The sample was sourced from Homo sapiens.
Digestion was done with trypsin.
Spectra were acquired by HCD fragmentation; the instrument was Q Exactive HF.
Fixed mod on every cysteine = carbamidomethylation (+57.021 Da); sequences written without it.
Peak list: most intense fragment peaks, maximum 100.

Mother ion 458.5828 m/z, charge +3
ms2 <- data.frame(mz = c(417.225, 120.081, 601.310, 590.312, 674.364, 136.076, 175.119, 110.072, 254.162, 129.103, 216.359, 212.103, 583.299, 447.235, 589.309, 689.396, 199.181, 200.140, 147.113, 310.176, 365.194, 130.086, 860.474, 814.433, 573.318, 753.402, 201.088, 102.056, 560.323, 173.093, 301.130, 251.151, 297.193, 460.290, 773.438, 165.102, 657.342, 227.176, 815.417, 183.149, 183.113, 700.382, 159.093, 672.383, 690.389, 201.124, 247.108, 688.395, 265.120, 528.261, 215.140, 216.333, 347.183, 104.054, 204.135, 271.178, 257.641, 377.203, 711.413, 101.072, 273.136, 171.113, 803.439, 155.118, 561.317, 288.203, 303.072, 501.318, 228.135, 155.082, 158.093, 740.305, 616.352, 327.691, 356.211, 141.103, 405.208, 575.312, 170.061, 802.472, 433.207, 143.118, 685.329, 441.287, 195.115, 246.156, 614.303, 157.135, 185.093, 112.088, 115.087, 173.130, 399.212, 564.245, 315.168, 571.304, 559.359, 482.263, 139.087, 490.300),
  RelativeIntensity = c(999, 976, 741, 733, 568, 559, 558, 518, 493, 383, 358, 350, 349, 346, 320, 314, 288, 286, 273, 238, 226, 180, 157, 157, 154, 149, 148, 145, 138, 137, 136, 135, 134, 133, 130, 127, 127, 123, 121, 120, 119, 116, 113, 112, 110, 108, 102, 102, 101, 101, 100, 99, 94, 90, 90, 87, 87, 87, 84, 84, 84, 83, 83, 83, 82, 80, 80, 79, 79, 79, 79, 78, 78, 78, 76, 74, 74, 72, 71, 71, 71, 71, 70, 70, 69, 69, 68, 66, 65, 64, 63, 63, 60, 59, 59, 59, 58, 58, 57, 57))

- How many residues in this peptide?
  11 residues in total.

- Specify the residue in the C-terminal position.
  It is lysine (K).

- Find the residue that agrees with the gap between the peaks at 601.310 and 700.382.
  Subtraction gives 99.072, which matches the residue mass of valine (V) (99.068).

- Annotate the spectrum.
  {"y1": 147.11, "y2": 310.18, "y3": 447.24, "y4": 560.32, "y5": 674.36, "y6": 773.44, "y7": 860.47, "b2": 254.16, "b3": 417.23, "b4²⁺": 257.64, "b5": 601.31, "b6": 700.38, "b7": 814.43, "y1-H2O": 129.10, "y1-NH3": 130.09, "y5-NH3": 657.34, "b3-H2O": 399.21, "b5-H2O": 583.30, "a5": 573.32, "a6": 672.38, "internal NIH": 365.19, "internal NIHY": 528.26, "Imm-H": 110.07, "Imm-R-NH3": 112.09, "Imm-Y": 136.08}

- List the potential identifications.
  RPYPSVNIHYK, 0.99

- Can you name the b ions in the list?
  b2, b3, b4, b5, b6 and b7.